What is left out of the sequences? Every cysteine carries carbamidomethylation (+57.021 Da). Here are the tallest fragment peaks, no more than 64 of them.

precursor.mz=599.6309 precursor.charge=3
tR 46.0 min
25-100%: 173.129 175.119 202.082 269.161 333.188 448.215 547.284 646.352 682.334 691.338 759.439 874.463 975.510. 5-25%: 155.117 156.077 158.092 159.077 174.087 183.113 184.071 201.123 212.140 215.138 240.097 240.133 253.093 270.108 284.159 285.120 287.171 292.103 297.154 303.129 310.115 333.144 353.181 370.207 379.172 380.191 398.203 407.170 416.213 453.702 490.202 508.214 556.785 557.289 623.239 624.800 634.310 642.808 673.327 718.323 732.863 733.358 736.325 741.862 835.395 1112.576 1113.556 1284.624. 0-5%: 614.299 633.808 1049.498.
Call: GGSLTPGDHTDLVVDSAR (prob. 99%)
Chemical formula: C74H121N23O29; Precursor mass error: +0.5 ppm; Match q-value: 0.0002; Precursor neutral mass: 1795.871 Da; Order not shown by the fragments: G1-S3, S16-A17
Fragment annotation: [(175.12, "y1"), (333.19, "y3"), (448.22, "y4"), (547.28, "y5"), (646.35, "y6"), (759.44, "y7"), (874.46, "y8"), (975.51, "y9"), (1112.58, "y10"), (556.79, "y10^2+"), (614.30, "y11^2+"), (1284.62, "y12"), (642.81, "y12^2+"), (691.34, "y13^2+"), (741.86, "y14^2+"), (202.08, "b3"), (416.21, "b5"), (158.09, "y1-NH3"), (633.81, "y12-H2O^2+"), (682.33, "y13-H2O^2+"), (184.07, "b3-H2O"), (297.15, "b4-H2O"), (398.20, "b5-H2O"), (174.09, "a3"), (159.08, "SA internal"), (173.13, "SL-CO internal"), (183.11, "SL-H2O internal"), (201.12, "SL internal"), (215.14, "LT internal"), (253.09, "DH internal"), (270.11, "PGD internal"), (310.12, "GDH internal"), (407.17, "PGDH internal"), (508.21, "PGDHT internal"), (623.24, "PGDHTD internal"), (557.29, "y10^2+ M+1"), (634.31, "y12-H2O^2+ M+1")]

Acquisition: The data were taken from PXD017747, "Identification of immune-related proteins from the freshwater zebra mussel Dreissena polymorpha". The sample was prepared from Dreissena polymorpha. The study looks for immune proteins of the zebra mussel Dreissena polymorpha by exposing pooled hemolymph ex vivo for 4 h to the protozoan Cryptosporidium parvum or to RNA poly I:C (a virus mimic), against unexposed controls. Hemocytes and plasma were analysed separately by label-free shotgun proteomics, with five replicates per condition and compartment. The sample was digested using trypsin. Data acquired on Q Exactive HF.